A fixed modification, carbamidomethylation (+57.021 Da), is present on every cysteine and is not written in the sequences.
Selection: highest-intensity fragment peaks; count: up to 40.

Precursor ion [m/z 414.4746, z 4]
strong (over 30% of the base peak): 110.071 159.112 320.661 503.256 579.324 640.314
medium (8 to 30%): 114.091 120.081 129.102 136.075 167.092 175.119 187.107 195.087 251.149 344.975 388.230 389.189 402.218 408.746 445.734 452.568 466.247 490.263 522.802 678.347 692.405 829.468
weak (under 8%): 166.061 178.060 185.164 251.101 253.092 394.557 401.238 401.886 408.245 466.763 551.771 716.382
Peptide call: SVLPRPDLHHDVNR
Posterior probability: 99%
Modifications: none; Chemical formula: C71H115N25O21; Monoisotopic mass: 1653.8699 Da; Error: -0.4 ppm; Share of listed intensity explained: 68%; Observed mass: 1653.869 Da
Peak assignments:
- y1, 175.119
- y3, 388.230
- y4, 503.256
- y5, 640.314
- y5 2+, 320.661
- y6 2+, 389.189
- y7 2+, 445.734
- y9 2+, 551.771
- y11 2+, 678.347
- y11 3+, 452.568
- y12 3+, 490.263
- b2, 187.107
- a2, 159.112
- int. LH, 251.149
- int. HD, 253.092
- int. PRPDL, 579.324
- int. PRPDLH, 716.382
- imm H, 110.071

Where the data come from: Derived from Homo sapiens. Sample conditions: material: urine; clinical group: healthy; extract: protein fraction (ultrafiltration retentate, digested); fraction: fraction 7-9; method: LC-MS/MS, Q Exactive. Fragmentation used: HCD.